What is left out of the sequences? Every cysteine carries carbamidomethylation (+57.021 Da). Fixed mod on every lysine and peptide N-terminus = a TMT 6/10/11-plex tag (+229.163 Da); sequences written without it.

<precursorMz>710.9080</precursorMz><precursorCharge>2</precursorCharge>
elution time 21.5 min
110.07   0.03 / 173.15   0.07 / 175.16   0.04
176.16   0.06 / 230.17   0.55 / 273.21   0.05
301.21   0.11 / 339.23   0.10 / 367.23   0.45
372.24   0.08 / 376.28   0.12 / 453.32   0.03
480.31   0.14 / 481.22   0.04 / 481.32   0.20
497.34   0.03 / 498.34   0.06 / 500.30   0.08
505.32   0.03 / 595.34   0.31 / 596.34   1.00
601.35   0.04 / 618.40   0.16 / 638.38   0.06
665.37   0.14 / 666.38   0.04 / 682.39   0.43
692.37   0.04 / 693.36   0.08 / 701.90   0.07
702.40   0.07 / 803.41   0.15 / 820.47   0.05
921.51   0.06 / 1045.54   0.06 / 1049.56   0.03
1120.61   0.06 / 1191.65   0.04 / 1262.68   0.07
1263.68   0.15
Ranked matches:
- AAQTSDLEK [0.99]
Intensity explained: 33%; Bond coverage: 7 of 8; Residues whose order the peaks leave open: S5-D6
Marked peaks:
376.28 y1 +K
505.32 y2 +E
618.40 y3 +L
820.47 y5 +SD
921.51 y6 +T
1049.56 y7 +Q
1120.61 y8 +A
301.21 b1 +A
372.24 b2 +A
500.30 b3 +Q
601.35 b4 +T
803.41 b6 +SD
1045.54 b8 +LE
273.21 a1
701.90 prec-H2O^2
702.40 prec-NH3^2
230.17 tag ion

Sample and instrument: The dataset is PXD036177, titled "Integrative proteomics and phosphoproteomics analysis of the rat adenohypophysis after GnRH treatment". The sample material stems from Rattus norvegicus. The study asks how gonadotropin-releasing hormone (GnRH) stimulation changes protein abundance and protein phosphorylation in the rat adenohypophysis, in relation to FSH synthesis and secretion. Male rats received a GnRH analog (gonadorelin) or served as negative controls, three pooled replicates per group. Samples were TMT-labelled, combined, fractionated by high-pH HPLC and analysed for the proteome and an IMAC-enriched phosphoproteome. Recorded for this sample: material: adenohypophysis; multiplexed conditions: negative control and GnRH (gonadorelin) treated. Digestion protease: trypsin. Run on Q Exactive HF, fragmented with HCD.